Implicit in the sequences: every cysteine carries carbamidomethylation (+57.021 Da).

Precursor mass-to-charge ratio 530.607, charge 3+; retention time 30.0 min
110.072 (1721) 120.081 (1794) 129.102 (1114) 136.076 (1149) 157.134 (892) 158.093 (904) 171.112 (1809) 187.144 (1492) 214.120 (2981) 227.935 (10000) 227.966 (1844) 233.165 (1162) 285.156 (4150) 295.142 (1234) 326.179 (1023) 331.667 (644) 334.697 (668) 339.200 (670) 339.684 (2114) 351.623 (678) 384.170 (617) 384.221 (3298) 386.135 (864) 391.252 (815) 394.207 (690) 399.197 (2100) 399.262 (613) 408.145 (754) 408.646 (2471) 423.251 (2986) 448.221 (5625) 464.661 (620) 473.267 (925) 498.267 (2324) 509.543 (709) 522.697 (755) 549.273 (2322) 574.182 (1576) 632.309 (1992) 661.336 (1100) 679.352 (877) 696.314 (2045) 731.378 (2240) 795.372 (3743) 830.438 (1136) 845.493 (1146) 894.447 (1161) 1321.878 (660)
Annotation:
  448.221 y4
  549.273 y5
  696.314 y6
  795.372 y7
  894.447 y8
  214.120 b2
  285.156 b3
  384.221 b4
  498.267 b5
  129.102 y1-H2O
  632.309 y6-CH4SO
  731.378 y7-CH4SO
  679.352 b7-NH3
  399.197 int(NAVN)
Assignment: VNAVNPTVVM[Oxidation]TPM[Oxidation]GK (0.99)
Intensity explained: 43%; Cleavages seen: 9 of 14; Observed mass: 1588.799 Da; Residues the ladder does not order: V1-N2, P6-T7, P12-K15

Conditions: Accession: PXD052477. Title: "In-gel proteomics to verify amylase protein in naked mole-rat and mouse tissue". The study covers Mus musculus and Heterocephalus glaber. Recorded for this sample: extract: in-gel tryptic digest. The proteins were cleaved with trypsin. The fragmentation method was HCD, and the measurements were made on Orbitrap Exploris 480.